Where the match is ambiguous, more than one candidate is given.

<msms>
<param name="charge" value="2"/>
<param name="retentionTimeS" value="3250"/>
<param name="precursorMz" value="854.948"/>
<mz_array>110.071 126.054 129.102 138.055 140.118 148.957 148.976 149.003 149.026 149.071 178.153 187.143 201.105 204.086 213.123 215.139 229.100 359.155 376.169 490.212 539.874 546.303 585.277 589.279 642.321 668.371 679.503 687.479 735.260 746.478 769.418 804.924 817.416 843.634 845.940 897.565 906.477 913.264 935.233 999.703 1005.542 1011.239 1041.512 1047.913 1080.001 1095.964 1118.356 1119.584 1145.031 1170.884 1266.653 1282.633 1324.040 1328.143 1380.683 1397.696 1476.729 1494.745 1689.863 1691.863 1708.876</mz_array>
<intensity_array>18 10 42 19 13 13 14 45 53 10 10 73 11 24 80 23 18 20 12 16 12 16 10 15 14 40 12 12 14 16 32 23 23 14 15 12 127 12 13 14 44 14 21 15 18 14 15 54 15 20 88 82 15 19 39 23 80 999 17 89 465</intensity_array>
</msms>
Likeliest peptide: TLPMFNVHTGERLPP
P(correct): 99%
Modifications: none; Chemical formula: C77H121N21O21S; Calculated monoisotopic mass: 1707.8767 Da; Explained intensity: 72%; Observed mass: 1707.881 Da; Order taken from the database: T1-L2, G10-L13
Peak assignments: 1494.745 y13, 1708.876 precursor, 906.477 y8, 1266.653 y11, 1476.729 y13-H2O, 213.123 y2, 187.143 a2, 1119.584 y10, 1005.542 y9, 668.371 y6, 769.418 y7, 215.139 b2, 1397.696 y12, 1041.512 b9, 110.071 immonium H, 229.100 int. PM, 490.212 int. PMFN, 589.279 int. PMFNV, 845.940 precursor-H2O²⁺, 376.169 int. PMF, 201.105 int. PM-CO

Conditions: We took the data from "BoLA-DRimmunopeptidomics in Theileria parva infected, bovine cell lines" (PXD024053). Organism: Bos taurus. Immunopeptidomics of Theileria parva-infected bovine lymphocyte cell lines with defined BoLA genotypes, to identify parasite peptides presented by BoLA-I and BoLA-DR as candidate T-cell antigens. These runs hold BoLA-DR (ILA-21) eluted peptides from individual cell lines, split into pooled odd and even HPLC fractions. No protease was used to prepare these peptides.